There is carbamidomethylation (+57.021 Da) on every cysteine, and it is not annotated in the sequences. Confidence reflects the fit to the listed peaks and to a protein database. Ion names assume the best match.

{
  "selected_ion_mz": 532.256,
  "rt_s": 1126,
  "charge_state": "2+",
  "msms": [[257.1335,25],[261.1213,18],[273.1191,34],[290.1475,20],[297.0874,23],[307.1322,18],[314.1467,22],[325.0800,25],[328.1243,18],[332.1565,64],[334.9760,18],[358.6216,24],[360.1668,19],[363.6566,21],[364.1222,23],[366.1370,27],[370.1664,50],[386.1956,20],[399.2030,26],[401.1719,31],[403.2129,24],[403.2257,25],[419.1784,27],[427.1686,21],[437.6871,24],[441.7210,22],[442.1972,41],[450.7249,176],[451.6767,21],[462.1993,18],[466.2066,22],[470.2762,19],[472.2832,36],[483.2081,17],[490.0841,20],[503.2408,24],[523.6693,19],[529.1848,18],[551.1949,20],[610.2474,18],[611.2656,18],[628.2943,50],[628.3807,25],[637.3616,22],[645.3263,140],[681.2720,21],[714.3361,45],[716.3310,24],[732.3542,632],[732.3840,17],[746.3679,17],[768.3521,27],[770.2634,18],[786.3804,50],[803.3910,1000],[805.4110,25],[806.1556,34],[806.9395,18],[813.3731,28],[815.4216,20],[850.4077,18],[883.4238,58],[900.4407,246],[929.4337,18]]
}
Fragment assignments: y3 at 403.23, y5 at 645.33, y6 at 732.35, y7 at 803.39, y8 at 900.44, y8^2 at 450.72, b2 at 261.12, b3 at 332.16, y2-NH3 at 273.12, y3-NH3 at 386.20, y5-NH3 at 628.29, y8-NH3 at 883.42, y8-H2O^2 at 441.72, b3-H2O at 314.15, internal PASN at 370.17, internal ASNQ at 401.17
ID: YPASNQLDR
Confidence in the match: very strong, 99%
Monoisotopic mass: 1062.5094 Da | Intensity explained: 70% | Bond coverage: 5 of 8 | Neutral mass: 1062.497 Da | Termini: one end was not made by the enzyme

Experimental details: Recorded for this sample: organism: Macaca fascicularis; material: sperm. The sample was digested using trypsin. Data acquired on timsTOF Pro.